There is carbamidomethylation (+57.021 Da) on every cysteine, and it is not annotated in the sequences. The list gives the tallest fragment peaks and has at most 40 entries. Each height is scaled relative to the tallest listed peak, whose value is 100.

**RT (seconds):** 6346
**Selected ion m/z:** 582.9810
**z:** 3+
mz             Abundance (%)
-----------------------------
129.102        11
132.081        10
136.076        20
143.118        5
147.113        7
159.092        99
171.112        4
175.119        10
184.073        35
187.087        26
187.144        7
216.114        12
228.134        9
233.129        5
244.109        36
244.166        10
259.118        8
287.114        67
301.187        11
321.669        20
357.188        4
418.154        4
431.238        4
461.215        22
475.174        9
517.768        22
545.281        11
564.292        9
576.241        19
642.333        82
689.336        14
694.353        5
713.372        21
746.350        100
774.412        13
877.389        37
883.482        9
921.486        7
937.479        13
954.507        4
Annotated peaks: [(175.119, "y1"), (431.238, "y3"), (545.281, "y4"), (642.333, "y5"), (321.669, "y5++"), (713.372, "y6"), (357.188, "y6++"), (883.482, "y8"), (954.507, "y9"), (228.134, "b2"), (694.353, "b6"), (921.486, "b9"), (937.479, "y9-NH3"), (136.076, "Imm-Y")]
ID: INFGVYVAGLAPNQQR
ID confidence: almost certain
Chemical formula: C79H123N23O22; Calculated mass: 1745.9213 Da; Precursor mass error: -0.1 ppm; Matched intensity: 27%; Protein: GST C-terminal domain-containing protein (NEMVEDRAFT_v1g131971, A7SU84); Species: Nematostella vectensis; Measured neutral mass: 1745.921 Da; Order not shown by the fragments: I1-N2, F3-Y6

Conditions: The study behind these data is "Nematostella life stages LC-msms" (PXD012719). Material from Nematostella vectensis was analysed. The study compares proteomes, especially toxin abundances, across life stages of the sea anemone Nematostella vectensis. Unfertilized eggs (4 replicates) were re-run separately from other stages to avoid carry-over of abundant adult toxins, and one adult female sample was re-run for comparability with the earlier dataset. Enzymatic digestion was performed using trypsin. Spectra were recorded on Q Exactive using HCD fragmentation.